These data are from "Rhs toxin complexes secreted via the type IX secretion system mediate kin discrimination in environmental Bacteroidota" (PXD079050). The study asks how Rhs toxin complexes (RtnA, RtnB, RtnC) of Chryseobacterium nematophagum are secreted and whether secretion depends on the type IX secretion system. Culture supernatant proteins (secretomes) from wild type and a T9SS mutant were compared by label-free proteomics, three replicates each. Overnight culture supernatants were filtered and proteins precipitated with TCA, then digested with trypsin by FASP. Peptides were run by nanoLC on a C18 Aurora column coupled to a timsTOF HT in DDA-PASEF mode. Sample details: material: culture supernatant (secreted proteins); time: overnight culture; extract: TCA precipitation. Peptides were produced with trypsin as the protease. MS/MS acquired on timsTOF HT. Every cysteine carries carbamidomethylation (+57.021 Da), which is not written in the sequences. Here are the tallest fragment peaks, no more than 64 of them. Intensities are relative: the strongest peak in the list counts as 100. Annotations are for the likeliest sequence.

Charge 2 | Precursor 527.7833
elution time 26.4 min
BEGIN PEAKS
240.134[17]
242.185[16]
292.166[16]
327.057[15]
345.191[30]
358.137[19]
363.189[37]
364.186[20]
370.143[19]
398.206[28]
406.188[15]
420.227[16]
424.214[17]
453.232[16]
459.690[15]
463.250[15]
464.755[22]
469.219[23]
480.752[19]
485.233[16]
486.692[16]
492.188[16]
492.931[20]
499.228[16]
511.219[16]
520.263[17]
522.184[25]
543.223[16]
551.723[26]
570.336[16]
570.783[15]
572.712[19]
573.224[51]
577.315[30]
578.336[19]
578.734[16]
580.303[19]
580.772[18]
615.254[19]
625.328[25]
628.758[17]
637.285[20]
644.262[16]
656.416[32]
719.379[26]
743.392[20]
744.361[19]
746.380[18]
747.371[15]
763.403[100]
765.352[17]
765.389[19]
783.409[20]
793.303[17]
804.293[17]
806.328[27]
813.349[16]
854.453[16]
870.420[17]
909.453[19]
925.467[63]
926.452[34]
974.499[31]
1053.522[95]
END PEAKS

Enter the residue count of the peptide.
Its length is 8 residues.

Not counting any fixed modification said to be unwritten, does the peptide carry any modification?
Negative.

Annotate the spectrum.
{"y3 +SEK": 363.189, "y5 +TL": 577.315, "y6 +W": 763.403, "y7 +Y": 926.452, "b2 +KY": 292.166, "y6-17": 746.380, "y7-17": 909.453}

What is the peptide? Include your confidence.
KYWTLSEK
Confidence: 98%
Other contenders: none